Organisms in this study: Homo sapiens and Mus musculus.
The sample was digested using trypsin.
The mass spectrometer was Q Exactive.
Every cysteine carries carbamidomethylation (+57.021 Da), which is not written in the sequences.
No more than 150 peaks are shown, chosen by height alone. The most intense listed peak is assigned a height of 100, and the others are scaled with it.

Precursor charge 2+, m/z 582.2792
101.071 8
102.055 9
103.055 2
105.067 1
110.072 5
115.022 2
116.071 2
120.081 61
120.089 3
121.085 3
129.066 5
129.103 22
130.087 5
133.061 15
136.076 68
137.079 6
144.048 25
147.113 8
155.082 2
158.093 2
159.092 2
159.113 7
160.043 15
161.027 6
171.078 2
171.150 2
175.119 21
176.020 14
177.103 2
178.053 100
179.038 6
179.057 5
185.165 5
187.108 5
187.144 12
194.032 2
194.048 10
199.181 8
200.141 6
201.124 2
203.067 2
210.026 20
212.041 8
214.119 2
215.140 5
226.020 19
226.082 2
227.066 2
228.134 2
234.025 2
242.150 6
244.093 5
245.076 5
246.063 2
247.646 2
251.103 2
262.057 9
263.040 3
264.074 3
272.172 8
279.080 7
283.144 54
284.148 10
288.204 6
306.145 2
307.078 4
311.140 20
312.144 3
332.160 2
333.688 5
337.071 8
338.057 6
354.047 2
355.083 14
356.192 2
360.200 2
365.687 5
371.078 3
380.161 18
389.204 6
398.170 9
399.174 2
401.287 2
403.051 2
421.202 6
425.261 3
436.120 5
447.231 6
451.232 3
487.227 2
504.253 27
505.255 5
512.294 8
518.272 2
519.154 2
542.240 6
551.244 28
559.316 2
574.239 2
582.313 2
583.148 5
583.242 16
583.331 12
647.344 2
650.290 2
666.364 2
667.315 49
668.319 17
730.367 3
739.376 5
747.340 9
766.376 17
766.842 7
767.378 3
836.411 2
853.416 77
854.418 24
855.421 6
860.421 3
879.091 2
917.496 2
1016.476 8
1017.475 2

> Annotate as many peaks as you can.
175.119 → y1 +R
360.200 → y3 +GQ
447.231 → y4 +S
504.253 → y5 +G
667.315 → y6 +Y
766.376 → y7 +V
853.416 → y8 +S
1016.476 → y9 +Y
311.140 → b2 +FY
398.170 → b3 +S
158.093 → y1-NH3
487.227 → y5-NH3
650.290 → y6-NH3
380.161 → b3-H2O
283.144 → a2
159.113 → int. SV-CO
187.108 → int. SV
251.103 → int. YS
101.071 → immonium Q
120.081 → immonium F
136.076 → immonium Y
121.085 → immonium F isotope
137.079 → immonium Y isotope
284.148 → a2 isotope
312.144 → b2 isotope
399.174 → b3 isotope
505.255 → y5 isotope
668.319 → y6 isotope
767.378 → y7 isotope
854.418 → y8 isotope
855.421 → y8 2nd isotope
1017.475 → y9 isotope

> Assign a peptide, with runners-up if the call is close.
FYSVYGSGQR - 0.99

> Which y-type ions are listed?
y1, y3, y4, y5, y6, y7, y8 and y9.

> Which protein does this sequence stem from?
Small ribosomal subunit protein mS23 (MRPS23, Q9Y3D9, Homo sapiens), residues 74 to 83.